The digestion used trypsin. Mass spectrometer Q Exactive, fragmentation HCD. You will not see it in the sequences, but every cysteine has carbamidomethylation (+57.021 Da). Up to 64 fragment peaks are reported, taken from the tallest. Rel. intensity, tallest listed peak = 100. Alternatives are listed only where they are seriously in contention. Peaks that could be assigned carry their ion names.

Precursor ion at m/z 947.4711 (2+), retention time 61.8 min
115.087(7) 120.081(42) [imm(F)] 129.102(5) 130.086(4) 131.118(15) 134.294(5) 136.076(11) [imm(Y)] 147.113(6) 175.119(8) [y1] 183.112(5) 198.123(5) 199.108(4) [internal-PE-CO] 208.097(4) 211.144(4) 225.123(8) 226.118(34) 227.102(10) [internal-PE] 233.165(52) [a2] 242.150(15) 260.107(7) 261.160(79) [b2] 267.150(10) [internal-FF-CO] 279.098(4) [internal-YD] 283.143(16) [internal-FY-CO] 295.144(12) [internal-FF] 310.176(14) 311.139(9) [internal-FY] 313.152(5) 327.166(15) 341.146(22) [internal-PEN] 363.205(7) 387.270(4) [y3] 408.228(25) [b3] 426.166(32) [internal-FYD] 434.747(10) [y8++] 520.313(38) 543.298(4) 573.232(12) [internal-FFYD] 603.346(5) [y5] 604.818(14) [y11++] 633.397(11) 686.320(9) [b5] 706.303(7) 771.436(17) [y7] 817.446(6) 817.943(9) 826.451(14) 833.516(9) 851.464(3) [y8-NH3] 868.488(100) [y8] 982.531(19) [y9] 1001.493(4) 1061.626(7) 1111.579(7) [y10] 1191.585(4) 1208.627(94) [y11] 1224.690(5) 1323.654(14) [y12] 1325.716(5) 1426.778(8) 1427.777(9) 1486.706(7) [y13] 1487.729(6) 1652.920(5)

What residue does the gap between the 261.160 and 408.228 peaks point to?
The step is 147.068; phenylalanine (F) has residue mass 147.068 and matches it.

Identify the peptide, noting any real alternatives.
IFFYDPENPPASEVIR - 99%
Further peaks fit a co-eluting peptide: LQPQTTYDITVLPIYK, charge 2, m/z 947.02; its peaks: 147.113 [y1], 242.150 [b2], 310.176 [y2], 520.313 [y4], 633.397 [y5], 833.516 [y7], 1061.626 [y9], 1224.690 [y10], 1426.778 [y12]